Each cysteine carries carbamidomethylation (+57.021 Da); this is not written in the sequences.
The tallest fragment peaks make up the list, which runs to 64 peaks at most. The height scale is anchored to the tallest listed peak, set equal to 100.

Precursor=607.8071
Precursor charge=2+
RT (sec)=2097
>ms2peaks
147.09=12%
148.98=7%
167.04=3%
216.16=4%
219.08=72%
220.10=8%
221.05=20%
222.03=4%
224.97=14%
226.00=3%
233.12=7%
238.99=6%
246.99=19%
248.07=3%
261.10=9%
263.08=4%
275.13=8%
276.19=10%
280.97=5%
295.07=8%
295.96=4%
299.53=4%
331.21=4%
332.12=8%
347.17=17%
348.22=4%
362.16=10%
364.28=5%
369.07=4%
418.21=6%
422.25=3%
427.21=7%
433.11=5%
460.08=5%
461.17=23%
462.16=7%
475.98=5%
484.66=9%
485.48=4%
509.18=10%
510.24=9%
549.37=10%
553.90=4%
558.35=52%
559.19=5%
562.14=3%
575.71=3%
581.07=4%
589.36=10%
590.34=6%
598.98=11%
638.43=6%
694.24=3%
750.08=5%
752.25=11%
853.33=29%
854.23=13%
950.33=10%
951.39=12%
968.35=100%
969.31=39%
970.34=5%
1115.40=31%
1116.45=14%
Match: VFDTNESFKK (almost certain)
Theoretical neutral mass: 1213.5979 Da
Mass error: +1.4 ppm
Share of listed intensity explained: 63%
Source protein: Arginine deiminase (arcA, D6GTZ4)
Residues: 250-259
Organism: Filifactor alocis
Matched peaks:
y1: 147.09
a2: 219.08
b2: 246.99
y2: 275.13
b3: 362.16
y3: 422.25
y7^2+: 427.21
y8^2+: 484.66
y4: 509.18
y9-18^2+: 549.37
y9^2+: 558.35
prec-18^2+: 598.98
y6: 752.25
y7: 853.33
y7 M+1: 854.23
y8-18: 950.33
y8-17: 951.39
y8: 968.35
y8 M+1: 969.31
y9: 1115.40
y9 M+1: 1116.45

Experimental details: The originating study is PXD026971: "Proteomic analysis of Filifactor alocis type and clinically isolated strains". The sample material stems from Filifactor alocis. Experimental condition: material: cells; medium: fastidious anaerobe agar; time: 3 days; extract: tryptic digest (PreOmics iST). Digested with trypsin. Acquisition details: instrument Orbitrap Fusion, fragmentation HCD. Fragment m/z values are accurate only to about 0.5.